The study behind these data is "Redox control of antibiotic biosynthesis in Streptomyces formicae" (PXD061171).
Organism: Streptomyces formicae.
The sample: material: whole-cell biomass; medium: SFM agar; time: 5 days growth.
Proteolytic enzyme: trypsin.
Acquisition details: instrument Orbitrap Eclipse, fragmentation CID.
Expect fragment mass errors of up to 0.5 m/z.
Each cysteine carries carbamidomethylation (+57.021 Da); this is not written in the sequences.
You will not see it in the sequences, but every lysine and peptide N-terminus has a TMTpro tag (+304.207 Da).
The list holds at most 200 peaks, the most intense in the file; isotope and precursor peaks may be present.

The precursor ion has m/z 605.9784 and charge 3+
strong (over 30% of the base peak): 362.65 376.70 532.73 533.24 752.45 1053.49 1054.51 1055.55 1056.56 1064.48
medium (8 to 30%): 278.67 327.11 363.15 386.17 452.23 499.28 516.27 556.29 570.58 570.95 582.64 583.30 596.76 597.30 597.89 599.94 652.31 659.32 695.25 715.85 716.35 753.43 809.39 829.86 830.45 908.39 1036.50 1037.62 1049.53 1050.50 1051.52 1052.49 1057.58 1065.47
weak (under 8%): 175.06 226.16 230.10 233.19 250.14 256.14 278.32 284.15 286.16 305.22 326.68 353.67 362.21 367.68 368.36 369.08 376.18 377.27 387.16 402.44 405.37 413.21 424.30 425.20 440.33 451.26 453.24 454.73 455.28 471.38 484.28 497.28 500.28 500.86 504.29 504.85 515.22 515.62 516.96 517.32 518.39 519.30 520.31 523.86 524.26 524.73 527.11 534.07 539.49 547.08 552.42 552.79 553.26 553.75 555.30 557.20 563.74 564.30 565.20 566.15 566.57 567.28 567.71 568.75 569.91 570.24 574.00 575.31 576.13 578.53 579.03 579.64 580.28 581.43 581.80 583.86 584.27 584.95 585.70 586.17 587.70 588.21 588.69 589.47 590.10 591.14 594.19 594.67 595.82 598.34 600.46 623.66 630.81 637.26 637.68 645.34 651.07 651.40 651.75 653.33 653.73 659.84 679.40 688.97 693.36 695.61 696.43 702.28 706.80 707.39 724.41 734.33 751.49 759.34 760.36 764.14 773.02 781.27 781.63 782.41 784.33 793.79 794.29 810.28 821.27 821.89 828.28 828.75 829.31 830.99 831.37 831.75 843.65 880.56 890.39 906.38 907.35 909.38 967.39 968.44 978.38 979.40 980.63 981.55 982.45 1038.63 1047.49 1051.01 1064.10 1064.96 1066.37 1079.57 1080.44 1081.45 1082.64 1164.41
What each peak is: y1 at 175.06, y3 at 386.17, y4 at 515.22, y5 at 652.31, y6 at 781.27, y7 at 967.39, y8 at 1064.48, y8^2 at 532.73, y11^2 at 659.32, b1 at 362.21, b2 at 499.28, b3 at 556.29, b3^2 at 278.67, b5 at 752.45, b5^2 at 376.70, b8^2 at 583.30, b10^2 at 715.85, b4^2 or y5^2 at 327.11, parent-H2O^3 at 599.94, y3 iso1 at 387.16, b2 iso1 at 500.28, b3 iso1 at 557.20, b5 iso1 at 753.43, y7 iso1 at 968.44
Match: GHGPVPWEHEPNR
Match confidence: 99%
PTMs: only the fixed ones
Molecular formula: C75[13C]7H119N23[15N]2O22
Calculated mass: 1814.9137 Da
Bonds covered: 10 of 12
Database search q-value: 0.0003
Precursor neutral mass: 1814.913 Da
Residues whose order the peaks leave open: P4-V5, P11-N12